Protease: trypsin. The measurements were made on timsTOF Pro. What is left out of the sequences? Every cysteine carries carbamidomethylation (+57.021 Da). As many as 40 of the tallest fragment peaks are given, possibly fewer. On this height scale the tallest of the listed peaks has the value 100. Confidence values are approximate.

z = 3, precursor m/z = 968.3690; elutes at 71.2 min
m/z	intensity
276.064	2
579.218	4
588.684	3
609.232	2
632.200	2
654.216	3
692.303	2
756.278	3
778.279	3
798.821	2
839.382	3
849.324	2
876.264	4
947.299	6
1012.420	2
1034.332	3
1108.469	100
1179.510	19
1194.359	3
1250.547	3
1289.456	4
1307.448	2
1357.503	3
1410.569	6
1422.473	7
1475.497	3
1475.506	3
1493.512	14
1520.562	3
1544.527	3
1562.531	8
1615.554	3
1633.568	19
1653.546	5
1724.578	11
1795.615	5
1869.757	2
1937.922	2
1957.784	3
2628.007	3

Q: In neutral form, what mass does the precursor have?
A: The calculation (m/z − 1.00728) × 3 returns 2902.085 Da.

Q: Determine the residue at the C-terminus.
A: Arginine (R).

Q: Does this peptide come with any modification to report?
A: No, none to report.

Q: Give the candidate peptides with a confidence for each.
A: DCPDGSDEASCIDACAAPGDFLCEDR (0.99)

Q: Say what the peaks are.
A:
- y9, 1108.469
- y10, 1179.510
- b14, 1493.512
- b16, 1724.578
- b13, 1422.473
- y12, 1410.569
- b9, 947.299
- b17, 1795.615
- b15, 1653.546
- b8, 876.264
- y4, 579.218
- y24, 2628.007
- b10, 1034.332
- b14-H2O, 1475.506
- b11, 1194.359
- y11, 1250.547
- y5, 692.303
- b2, 276.064
- b12, 1307.448
- b6, 632.200
- y14²⁺, 798.821
- y16, 1869.757